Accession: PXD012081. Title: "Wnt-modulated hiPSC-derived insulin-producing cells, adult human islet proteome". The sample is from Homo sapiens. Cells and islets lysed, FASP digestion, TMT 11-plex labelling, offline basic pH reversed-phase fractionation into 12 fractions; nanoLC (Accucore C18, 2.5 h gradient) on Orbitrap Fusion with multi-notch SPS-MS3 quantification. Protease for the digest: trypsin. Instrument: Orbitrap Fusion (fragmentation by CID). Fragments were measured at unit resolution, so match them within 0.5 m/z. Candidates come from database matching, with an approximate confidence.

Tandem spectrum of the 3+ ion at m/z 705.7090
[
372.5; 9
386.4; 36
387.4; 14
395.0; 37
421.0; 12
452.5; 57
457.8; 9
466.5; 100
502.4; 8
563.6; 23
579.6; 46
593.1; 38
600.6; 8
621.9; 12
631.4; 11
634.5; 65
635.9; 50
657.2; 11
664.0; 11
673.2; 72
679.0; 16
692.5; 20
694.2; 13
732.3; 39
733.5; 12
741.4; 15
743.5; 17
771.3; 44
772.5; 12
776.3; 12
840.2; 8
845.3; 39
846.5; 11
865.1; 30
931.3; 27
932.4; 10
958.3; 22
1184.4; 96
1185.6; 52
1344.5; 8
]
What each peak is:
- 502.4: y4
- 631.4: y5 +E
- 732.3: y6 +T
- 845.3: y7 +L
- 958.3: y8 +L
- 1184.4: y10 +PE
- 593.1: y10^2+
- 1344.5: y11 +C(cam)
- 673.2: y11^2+
- 741.4: y12^2+ +H
- 600.6: y15^3+ +FVA
- 634.5: b4
- 771.3: b5 +H
- 386.4: b5^2+
- 931.3: b6 +C(cam)
- 466.5: b6^2+
- 579.6: b8^2+ +PE
- 635.9: b9^2+ +L
- 692.5: b10^2+ +L
- 865.1: b13^2+ +TED
- 664.0: y11-H2O^2+
- 733.5: y6 iso1
- 846.5: y7 iso1
- 932.4: b6 iso1
Leading candidate: (tmt)-SFVAHC(cam)PELLTEDVIR 99%
Modifications: a TMT 6/10/11-plex tag on the N-terminus and carbamidomethylation on C6; Chemical formula: C91[13C]4H152N23[15N]O28S; Calculated mass: 2114.1033 Da; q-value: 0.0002; Observed mass: 2114.105 Da